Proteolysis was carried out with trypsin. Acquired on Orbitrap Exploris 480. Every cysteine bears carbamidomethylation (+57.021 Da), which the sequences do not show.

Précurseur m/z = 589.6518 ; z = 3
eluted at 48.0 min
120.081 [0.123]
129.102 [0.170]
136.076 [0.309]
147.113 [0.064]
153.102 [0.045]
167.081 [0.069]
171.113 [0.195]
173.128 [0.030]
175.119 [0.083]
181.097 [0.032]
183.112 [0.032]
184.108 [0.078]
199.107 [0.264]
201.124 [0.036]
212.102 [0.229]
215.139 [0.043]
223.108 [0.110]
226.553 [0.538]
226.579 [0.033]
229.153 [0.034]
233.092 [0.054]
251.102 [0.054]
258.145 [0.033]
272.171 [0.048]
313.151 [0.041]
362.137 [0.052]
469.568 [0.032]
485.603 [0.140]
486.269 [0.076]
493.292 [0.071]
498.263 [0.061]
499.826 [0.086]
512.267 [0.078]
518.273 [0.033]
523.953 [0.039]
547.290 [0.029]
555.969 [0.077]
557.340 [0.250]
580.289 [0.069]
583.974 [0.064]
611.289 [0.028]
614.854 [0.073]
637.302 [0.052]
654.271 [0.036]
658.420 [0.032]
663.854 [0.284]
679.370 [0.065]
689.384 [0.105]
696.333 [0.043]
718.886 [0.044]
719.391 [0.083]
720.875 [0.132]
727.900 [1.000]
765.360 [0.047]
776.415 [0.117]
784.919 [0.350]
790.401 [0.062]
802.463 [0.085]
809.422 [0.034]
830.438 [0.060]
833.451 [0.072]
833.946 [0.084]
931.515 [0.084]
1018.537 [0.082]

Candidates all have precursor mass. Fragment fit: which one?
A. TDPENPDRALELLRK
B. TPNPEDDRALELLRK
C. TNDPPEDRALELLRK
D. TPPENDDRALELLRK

B, that is, TPNPEDDRALELLRK.

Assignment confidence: very high, 99%
Ion assignments: [(129.102, "y1-H2O"), (147.113, "y1"), (171.113, "a2"), (181.097, "b2-H2O"), (184.108, "PN-CO internal"), (199.107, "b2"), (212.102, "PN internal"), (313.151, "b3"), (485.603, "y12^3+"), (499.826, "y8^2+"), (555.969, "y14^3+"), (557.340, "y9^2+"), (583.974, "precursor-NH3^3+"), (614.854, "y10^2+"), (654.271, "b6"), (658.420, "y5"), (679.370, "y11^2+"), (719.391, "y12-NH3^2+"), (727.900, "y12^2+"), (776.415, "y13-NH3^2+"), (784.919, "y13^2+"), (833.451, "y14^2+"), (833.946, "y14^2+ isotope")]